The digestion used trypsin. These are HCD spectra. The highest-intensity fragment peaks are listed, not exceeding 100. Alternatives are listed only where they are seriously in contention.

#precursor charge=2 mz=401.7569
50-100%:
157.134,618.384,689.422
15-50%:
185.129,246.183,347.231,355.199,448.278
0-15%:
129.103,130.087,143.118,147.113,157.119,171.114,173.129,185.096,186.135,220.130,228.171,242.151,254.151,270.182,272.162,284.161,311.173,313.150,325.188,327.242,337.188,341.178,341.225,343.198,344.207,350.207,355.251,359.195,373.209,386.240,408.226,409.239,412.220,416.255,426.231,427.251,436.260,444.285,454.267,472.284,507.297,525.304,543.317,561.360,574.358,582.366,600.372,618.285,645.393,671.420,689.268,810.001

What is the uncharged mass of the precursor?
Evaluating 2 × (m/z − 1.00728) gives 801.499 Da.

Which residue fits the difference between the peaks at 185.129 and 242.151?
Gap 57.022: glycine (G), residue mass 57.021.

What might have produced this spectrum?
* LAGITTVK | 0.99

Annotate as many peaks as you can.
129.103 y1-H2O
130.087 y1-NH3
143.118 int(GI-CO)
147.113 y1
157.134 a2
171.114 int(GI)
185.129 b2
186.135 b2 iso1
228.171 y2-H2O
242.151 b3
246.183 y2
254.151 int(GIT-H2O)
272.162 int(GIT)
343.198 int(AGIT)
347.231 y3
373.209 int(GITT)
448.278 y4
561.360 y5
600.372 y6-H2O
618.384 y6
689.422 y7

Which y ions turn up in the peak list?
y1, y2, y3, y4, y5, y6 and y7.